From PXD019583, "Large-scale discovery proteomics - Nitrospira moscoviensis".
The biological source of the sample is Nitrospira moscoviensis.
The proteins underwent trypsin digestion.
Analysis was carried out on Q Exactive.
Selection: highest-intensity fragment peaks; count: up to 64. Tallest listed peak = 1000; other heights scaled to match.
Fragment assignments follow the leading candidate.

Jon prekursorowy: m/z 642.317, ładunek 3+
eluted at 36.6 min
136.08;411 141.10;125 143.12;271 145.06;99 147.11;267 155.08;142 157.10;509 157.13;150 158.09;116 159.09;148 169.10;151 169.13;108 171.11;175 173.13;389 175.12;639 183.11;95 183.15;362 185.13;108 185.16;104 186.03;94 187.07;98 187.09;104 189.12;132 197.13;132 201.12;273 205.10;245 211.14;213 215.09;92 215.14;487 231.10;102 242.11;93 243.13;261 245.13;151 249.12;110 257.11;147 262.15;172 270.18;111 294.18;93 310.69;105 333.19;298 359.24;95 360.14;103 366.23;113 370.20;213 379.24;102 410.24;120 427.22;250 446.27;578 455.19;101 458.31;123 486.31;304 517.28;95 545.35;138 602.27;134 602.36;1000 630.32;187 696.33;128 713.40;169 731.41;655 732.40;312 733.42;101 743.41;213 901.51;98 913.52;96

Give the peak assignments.
y1 at 175.12; y2 at 262.15; y3 at 333.19; y4 at 446.27; y5 at 545.35; y6 at 602.36; y7 at 731.41; y9 at 901.51; b2 at 243.13; y1-NH3 at 158.09; y2-NH3 at 245.13; y7-H2O at 713.40; a2 at 215.14; internal GVL at 270.18; internal TEE at 360.14

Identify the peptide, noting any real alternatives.
1) EIMTEEFGSGLEGVLASR 99%

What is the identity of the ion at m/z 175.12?
The peak at m/z 175.12 comes from y1, that is, the last residue (R), charge 1+.

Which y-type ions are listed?
y1, y2, y3, y4, y5, y6, y7 and y9.